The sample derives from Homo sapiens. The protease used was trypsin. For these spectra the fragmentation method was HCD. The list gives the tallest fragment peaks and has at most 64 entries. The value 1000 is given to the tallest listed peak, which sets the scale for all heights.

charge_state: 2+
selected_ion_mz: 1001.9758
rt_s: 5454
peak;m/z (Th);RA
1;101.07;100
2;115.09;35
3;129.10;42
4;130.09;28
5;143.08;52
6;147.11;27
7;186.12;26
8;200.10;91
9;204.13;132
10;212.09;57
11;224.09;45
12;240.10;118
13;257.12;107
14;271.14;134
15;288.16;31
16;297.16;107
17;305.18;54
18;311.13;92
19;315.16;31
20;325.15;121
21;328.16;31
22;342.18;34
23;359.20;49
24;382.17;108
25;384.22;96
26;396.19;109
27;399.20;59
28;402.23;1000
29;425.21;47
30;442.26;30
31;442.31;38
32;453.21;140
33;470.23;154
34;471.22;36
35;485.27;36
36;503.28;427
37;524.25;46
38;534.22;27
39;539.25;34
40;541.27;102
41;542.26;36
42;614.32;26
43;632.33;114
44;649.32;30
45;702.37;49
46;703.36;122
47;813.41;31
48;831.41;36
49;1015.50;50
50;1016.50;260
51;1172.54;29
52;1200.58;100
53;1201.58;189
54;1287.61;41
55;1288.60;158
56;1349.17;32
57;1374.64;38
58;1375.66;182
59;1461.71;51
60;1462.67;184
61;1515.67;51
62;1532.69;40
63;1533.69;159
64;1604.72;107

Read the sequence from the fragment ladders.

At charge 2+, a precursor m/z of 1001.9758 gives a neutral mass of 2001.937 Da.

y-ion ladder, read starting at the C-terminus, from H2O plus a proton (19.018):
y1 147.11: +128.09 = K
y2 204.13: +57.02 = G
y3 305.18: +101.05 = T
y4 402.23: +97.05 = P
y5 503.28: +101.05 = T
y6 632.33: +129.05 = a gap consistent with E
y7 703.36: +71.03 = A
y8 831.41: +128.05 = Q
y10 1016.50: +185.09 = a gap that fits A + N, or G + Q (order open)
y12 1201.58: +185.08 = a gap that fits A + N, or G + Q (order open)
y13 1288.60: +87.02 = S
y15 1462.67: +174.07 = a gap consistent with S + S
Step from the final y ion to the whole peptide (MH+): 540.27 = a gap (residues unknown)

We read the b series from the N-terminus, starting from a proton (1.007):
b2 143.08: +142.07 = a gap consistent with A + A
b3 271.14: +128.06 = Q
b4 399.20: +128.06 = Q
b5 470.23: +71.03 = A
b6 541.27: +71.04 = A
b ion 1172.54: +631.27 = a gap (residues unknown)

Sequence with mass gaps: (142.07 Da)QQAA(174.07 Da)S(185.08 Da)(185.09 Da)QA(129.05 Da)TPTGK.

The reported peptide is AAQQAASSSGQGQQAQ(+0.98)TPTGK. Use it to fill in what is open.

- AA: calculated 142.074, observed 142.07
- SS: calculated 174.064, observed 174.07
- GQ: calculated 185.080, observed 185.08
- GQ: calculated 185.080, observed 185.09
- Q(+0.98): calculated 129.043, observed 129.05
The whole peptide comes to 2001.935 Da, against 2001.937 measured.

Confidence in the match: confident, 98%
Assignments: {"immonium Q": 101.07, "a2": 115.09, "y1-H2O": 129.10, "y1-NH3": 130.09, "b2": 143.08, "y1": 147.11, "y2-H2O": 186.12, "internal AQ": 200.10, "y2": 204.13, "internal QQ": 257.12, "b3": 271.14, "y3": 305.18, "internal AQQ": 328.16, "b4-NH3": 382.17, "y4-H2O": 384.22, "b4": 399.20, "y4": 402.23, "b5-NH3": 453.21, "b5": 470.23, "y5-H2O": 485.27, "y5": 503.28, "b6-NH3": 524.25, "b6": 541.27, "y6-H2O": 614.32, "y6": 632.33, "y7": 703.36, "y8-H2O": 813.41, "y8": 831.41, "y10": 1016.50, "b13": 1172.54, "y12": 1201.58, "y13": 1288.60, "y14": 1375.66, "y15": 1462.67}